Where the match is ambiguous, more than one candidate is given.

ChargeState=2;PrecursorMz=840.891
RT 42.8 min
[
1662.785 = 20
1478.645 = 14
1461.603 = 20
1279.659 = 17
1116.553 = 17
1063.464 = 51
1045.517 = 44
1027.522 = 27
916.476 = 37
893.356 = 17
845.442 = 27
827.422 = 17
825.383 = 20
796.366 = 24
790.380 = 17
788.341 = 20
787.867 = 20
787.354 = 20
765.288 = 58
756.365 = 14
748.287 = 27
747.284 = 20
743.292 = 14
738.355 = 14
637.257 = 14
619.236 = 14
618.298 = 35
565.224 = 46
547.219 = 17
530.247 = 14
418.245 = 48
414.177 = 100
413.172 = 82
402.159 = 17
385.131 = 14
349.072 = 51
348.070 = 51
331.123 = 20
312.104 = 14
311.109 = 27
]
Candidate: SNEAYAEAGGIAEQSIA
ID confidence: 0.99
Modified residues: none | Calculated monoisotopic mass: 1679.7639 Da | Cleavages seen: 9 of 16 | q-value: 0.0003 | Peptide ends: one end was not made by the enzyme | Order not shown by the fragments: S1-E3, G10-I11, A12-S15, I16-A17
Fragment assignments: 331.123 is b3 | 385.131 is b4-NH3 | 402.159 is b4 | 530.247 is y5-NH3 | 547.219 is b5-H2O | 565.224 is b5 | 618.298 is y6 | 619.236 is b6-NH3 | 747.284 is b7-H2O | 748.287 is b7-NH3 | 827.422 is y9-H2O | 845.442 is y9 | 893.356 is b9 | 916.476 is y10 | 1027.522 is y11-H2O | 1045.517 is y11 | 1063.464 is b11 | 1116.553 is y12 | 1461.603 is b15-NH3 | 1478.645 is b15

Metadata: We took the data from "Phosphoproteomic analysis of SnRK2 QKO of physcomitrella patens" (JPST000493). Sample conditions: organism: Physcomitrella patens. Proteolysis: trypsin. The data come from TripleTOF 5600.